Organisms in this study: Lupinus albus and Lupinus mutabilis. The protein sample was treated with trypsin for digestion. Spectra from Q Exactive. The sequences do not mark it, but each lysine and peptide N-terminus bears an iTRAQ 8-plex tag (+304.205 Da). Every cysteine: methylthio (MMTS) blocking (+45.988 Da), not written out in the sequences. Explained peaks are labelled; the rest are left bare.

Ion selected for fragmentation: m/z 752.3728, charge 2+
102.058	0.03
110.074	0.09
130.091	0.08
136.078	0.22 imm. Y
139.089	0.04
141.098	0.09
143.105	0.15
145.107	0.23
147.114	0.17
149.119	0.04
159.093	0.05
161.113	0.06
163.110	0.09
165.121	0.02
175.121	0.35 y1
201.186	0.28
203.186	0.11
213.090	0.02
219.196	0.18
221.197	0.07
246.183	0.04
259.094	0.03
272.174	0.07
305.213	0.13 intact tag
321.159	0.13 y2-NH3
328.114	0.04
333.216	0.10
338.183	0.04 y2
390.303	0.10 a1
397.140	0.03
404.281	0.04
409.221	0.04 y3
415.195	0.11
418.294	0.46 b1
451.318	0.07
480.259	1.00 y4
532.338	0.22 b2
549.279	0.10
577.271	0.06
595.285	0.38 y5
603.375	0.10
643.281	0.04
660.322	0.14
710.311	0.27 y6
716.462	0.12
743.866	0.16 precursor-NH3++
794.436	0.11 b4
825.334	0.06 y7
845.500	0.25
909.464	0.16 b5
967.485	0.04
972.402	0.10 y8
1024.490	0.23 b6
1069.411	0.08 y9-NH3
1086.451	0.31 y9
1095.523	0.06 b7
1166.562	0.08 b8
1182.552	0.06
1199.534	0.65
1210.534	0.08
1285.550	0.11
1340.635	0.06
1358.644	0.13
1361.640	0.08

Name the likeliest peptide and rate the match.
LNFDDN[+0.9840]AAYR (confidence 99%)

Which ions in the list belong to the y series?
y1, y2, y3, y4, y5, y6, y7, y8 and y9.

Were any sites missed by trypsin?
Missed cleavages: none.

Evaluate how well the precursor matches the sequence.
The calculated m/z equals 752.3727; accordingly, the error equals +0.1 ppm.